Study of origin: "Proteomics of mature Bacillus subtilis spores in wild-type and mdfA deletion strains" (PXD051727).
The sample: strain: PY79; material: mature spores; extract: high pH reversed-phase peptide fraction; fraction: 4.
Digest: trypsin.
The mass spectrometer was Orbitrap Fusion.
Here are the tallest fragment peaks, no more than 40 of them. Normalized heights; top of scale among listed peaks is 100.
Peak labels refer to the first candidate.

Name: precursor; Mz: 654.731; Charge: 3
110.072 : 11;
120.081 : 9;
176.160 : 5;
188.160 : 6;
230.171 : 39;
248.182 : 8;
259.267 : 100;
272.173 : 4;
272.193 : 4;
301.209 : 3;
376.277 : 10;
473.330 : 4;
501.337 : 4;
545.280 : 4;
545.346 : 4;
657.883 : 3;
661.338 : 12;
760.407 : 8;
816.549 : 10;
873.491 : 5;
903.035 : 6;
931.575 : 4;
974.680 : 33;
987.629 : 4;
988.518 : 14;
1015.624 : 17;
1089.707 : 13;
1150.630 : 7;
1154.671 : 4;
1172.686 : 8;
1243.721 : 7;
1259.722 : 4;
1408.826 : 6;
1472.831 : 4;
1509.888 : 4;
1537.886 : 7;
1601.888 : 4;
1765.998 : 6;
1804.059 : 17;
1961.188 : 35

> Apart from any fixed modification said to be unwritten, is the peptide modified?
Yes: a TMT 6/10/11-plex tag on the N-terminus, deamidation on N8, a TMT 6/10/11-plex tag on K12 and a TMT 6/10/11-plex tag on K13.

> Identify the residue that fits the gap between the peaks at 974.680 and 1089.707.
Subtraction gives 115.027, which matches the residue mass of asparagine (N) with deamidation (115.027).

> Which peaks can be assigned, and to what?
y1 +K(tmt): 376.28
y5: 974.68
y6 +N(deam): 1089.71
b1 +(tmt)-A: 301.21
b5: 661.34
b6 +V: 760.41
b7 +L: 873.49
b8 +N(deam): 988.52
whole tag: 230.17

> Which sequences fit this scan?
(tmt)-ASSGEVLN(deam)GLAK(tmt)K(tmt)
P(correct): 0.99

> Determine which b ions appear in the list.
b1, b5, b6, b7 and b8.